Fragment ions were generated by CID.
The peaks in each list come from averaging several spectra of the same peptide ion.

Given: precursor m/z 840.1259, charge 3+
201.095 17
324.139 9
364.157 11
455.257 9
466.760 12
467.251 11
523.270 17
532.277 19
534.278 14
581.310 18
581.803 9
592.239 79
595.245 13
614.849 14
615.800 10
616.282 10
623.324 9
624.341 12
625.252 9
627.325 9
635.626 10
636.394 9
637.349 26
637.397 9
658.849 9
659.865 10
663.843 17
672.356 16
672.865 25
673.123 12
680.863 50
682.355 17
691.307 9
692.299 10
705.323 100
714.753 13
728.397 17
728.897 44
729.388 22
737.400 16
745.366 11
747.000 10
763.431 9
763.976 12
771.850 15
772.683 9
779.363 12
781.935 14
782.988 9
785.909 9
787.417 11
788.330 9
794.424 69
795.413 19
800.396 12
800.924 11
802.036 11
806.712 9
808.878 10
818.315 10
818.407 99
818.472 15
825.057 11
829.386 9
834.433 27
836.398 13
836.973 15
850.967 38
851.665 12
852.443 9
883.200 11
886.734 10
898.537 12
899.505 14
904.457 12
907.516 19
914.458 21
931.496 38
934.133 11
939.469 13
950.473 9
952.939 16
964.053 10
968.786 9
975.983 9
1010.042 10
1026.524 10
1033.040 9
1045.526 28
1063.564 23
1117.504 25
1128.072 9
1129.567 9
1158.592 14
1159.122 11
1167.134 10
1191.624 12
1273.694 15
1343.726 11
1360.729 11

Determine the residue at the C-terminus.
That is lysine (K).

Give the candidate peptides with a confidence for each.
ANVLGIHLNMPLSLNLILNNC(cam)GK - 0.99

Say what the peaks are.
y3: 364.157
y5: 592.239
y6: 705.323
y7: 818.407
y8: 931.496
y9: 1045.526
y9^2+: 523.270
y10: 1158.592
y11^2+: 623.324
y13^2+: 728.397
y17^2+: 975.983
y21^2+: 1167.134
b5: 455.257
b8: 818.472
b9^2+: 466.760
b10: 1063.564
b10^2+: 532.277
b12: 1273.694
b12^2+: 637.349
b13: 1360.729
b13^2+: 680.863
b14^2+: 737.400
b15^2+: 794.424
b16^2+: 850.967
b17^2+: 907.516
b18^2+: 964.053
y8-NH3: 914.458
b13-NH3: 1343.726
b13-NH3^2+: 672.356
b14-NH3^2+: 728.897
b15-NH3^2+: 785.909
p-NH3^3+: 834.433
b13-NH3^2+ M+1: 672.865
b14-NH3^2+ M+1: 729.388